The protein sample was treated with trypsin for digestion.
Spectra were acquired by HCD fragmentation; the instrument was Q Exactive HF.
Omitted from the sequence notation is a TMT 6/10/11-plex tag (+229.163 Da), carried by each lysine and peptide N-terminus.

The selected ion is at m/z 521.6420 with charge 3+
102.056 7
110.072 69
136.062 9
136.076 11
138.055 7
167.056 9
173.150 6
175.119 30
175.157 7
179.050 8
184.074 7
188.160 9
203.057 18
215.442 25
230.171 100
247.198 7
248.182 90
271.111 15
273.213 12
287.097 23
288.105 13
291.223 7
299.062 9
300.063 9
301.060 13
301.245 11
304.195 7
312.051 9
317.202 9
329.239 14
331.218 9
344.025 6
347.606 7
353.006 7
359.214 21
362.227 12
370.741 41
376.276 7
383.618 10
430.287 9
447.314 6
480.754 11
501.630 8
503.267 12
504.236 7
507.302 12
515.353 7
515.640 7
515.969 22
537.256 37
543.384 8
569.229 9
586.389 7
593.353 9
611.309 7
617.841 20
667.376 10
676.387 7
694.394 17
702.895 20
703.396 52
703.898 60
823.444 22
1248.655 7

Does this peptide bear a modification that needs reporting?
No.

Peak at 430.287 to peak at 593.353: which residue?
For a gap of 163.066, the match is tyrosine (Y), with residue mass 163.063.

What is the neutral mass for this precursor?
1561.904 Da, where the mass equals 3 times (m/z − 1.00728).

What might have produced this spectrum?
VTYTEHAKR - near certain, 99%

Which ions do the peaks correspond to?
175.119 = y1, 370.741 = y4^2, 617.841 = y8^2, 329.239 = b1, 430.287 = b2, 593.353 = b3, 694.394 = b4, 823.444 = b5, 480.754 = b6^2, 515.353 = y2-NH3, 586.389 = y3-NH3, 362.227 = y4-NH3^2, 676.387 = b4-H2O, 301.245 = a1, 515.640 = precursor-H2O^3, 515.969 = precursor-NH3^3, 102.056 = imm(E), 110.072 = imm(H), 136.076 = imm(Y), 230.171 = cleaved tag

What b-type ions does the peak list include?
b1, b2, b3, b4, b5 and b6.